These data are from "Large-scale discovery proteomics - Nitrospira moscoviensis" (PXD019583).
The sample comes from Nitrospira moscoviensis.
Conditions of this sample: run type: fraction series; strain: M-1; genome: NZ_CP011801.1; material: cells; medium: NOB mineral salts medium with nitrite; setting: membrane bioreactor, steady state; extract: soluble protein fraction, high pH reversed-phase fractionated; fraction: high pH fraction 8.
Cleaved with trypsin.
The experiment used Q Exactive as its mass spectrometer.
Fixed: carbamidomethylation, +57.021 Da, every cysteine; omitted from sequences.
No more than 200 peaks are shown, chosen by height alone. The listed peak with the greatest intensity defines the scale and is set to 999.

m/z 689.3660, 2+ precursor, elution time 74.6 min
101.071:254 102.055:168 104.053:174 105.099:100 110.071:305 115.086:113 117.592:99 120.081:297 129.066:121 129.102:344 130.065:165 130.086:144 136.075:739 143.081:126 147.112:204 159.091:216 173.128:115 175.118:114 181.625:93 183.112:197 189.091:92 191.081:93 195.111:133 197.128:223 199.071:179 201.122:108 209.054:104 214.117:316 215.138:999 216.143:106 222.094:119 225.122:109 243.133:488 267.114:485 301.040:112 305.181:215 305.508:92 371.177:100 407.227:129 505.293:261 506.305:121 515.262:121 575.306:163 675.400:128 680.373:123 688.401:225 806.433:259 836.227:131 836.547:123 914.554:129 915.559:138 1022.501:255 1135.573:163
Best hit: EILSEMGLSLGTK, 0.99
Modified residues: none; Formula: C59H104N14O21S; Calculated monoisotopic mass: 1376.7221 Da; Matched intensity: 36%; Cleavages seen: 7 of 12; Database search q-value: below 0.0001; Organism: Nitrospira moscoviensis; Measured neutral mass: 1376.717 Da
Fragment ions: 102.055: a1 | 104.053: imm(M) | 129.102: y1-H2O | 130.086: y1-NH3 | 147.112: y1 | 215.138: a2 | 216.143: a2 M+1 | 225.122: b2-H2O | 243.133: b2 | 305.181: y3 | 505.293: y5 | 675.400: y7 | 806.433: y8 | 1022.501: y10